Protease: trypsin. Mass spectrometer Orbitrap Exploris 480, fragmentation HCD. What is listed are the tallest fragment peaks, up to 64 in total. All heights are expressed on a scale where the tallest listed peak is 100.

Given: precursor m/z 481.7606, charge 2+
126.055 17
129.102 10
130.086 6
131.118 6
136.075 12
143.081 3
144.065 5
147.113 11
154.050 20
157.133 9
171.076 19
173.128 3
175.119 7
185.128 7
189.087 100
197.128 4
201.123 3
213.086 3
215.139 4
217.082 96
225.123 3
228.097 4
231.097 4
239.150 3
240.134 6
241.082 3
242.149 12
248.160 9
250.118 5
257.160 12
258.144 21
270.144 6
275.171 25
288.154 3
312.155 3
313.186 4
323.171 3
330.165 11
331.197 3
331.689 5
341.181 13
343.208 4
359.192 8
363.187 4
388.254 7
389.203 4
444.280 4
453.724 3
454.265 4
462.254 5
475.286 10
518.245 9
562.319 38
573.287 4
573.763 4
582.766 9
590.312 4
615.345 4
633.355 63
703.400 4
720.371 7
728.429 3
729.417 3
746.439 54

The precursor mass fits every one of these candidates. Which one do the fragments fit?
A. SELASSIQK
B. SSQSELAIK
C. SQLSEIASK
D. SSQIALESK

Result: A, SELASSIQK. Ion matches (b and y): 9 for A, 1 for B, 1 for C and 2 for D.

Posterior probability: 0.99
Interpreted peaks:
129.102 → y1-H2O
130.086 → y1-NH3
147.113 → y1
157.133 → int LA-CO
173.128 → int SI-CO
185.128 → int LA
189.087 → a2
201.123 → int SI
217.082 → b2
242.149 → int IQ
257.160 → y2-H2O
258.144 → y2-NH3
270.144 → int SSI-H2O
275.171 → y2
288.154 → int SSI
312.155 → b3-H2O
330.165 → b3
359.192 → int LASS
388.254 → y3
475.286 → y4
562.319 → y5
615.345 → y6-H2O
633.355 → y6
728.429 → y7-H2O
729.417 → y7-NH3
746.439 → y7